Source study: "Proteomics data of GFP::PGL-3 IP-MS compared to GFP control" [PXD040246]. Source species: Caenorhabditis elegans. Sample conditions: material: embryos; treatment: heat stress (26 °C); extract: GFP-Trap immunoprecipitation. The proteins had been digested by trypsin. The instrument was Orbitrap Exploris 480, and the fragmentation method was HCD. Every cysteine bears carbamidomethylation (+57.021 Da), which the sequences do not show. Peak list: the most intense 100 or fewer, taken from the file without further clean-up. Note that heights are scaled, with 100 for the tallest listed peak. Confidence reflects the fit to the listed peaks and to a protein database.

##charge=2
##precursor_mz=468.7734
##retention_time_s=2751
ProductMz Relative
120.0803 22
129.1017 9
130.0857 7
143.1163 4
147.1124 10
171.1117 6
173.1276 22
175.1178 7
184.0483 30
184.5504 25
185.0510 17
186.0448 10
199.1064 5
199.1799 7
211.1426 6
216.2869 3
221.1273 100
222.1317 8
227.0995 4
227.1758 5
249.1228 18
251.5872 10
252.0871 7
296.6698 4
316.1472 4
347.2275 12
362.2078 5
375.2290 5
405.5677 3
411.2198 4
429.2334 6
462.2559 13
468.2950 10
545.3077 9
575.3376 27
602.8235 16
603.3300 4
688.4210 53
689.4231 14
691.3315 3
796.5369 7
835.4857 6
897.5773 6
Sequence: TFLIDSLK
Chance of being right: 0.99
Alternatives: none close
Modifications: none | Intensity explained: 59% | Bonds covered: 6 of 7 | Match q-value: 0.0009 | From protein: Exportin-T (CELE_T16G12.6, Q22529) | Protein positions: 94-101 | Observed mass: 935.532 Da | Stretches of unproven order: S6-L7
Annotation:
221.13: a2
688.42: y6
575.34: y5
120.08: imm(F)
249.12: b2
689.42: y6 M+1
462.26: y4
347.23: y3
147.11: y1
129.10: y1-H2O
222.13: a2 M+1
199.18: int. LI-CO
130.09: y1-NH3
429.23: int. LIDS
835.49: y7
227.18: int. LI
362.21: b3
316.15: int. IDS